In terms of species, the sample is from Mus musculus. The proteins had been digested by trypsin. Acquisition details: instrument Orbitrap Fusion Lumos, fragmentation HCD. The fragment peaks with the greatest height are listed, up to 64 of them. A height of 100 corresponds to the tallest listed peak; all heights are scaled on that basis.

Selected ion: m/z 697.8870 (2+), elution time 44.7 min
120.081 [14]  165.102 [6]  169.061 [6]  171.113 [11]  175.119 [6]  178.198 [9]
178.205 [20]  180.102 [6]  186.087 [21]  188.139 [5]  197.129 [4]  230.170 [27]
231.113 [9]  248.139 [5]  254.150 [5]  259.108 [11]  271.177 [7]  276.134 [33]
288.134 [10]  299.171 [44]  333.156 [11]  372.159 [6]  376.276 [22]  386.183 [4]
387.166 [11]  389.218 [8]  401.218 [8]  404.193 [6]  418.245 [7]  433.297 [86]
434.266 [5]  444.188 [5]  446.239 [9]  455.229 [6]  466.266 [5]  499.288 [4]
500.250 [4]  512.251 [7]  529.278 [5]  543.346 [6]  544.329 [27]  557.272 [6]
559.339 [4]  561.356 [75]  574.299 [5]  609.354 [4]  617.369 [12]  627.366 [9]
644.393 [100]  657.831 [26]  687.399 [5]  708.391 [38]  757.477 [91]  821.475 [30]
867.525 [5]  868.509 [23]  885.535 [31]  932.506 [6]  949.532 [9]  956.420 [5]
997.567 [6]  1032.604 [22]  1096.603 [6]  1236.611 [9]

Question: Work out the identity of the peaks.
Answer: y1+ (376.276), y2+ (433.297), y3+ (561.356), y4+ (708.391), y5+ (821.475), y6+ (949.532), y7+ (1096.603), b2+ (171.113), b3+ (299.171), b4+ (446.239), b5+ (574.299), y3-H2O+ (543.346), y3-NH3+ (544.329), y4-CH4SO+ (644.393), y5-CH4SO+ (757.477), y6-CH4SO+ (885.535), y6-NH3+ (932.506), y7-CH4SO+ (1032.604), b5-NH3+ (557.272), a3+ (271.177), a4+ (418.245), int(GQF) (333.156), int(FQL) (389.218), int(QFQ) (404.193), immonium F (120.081), tag ion (230.170)

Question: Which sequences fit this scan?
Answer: IGQFQLM(ox)QGK(tmt)
Match confidence: almost certain
Other contenders: none close

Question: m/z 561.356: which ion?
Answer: Ion y3+ is the peak at m/z 561.356: the last 3 residues (QGK), charge 1+.

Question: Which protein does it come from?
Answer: Isovaleryl-CoA dehydrogenase, mitochondrial (Ivd, Q9JHI5), residues 317 to 326.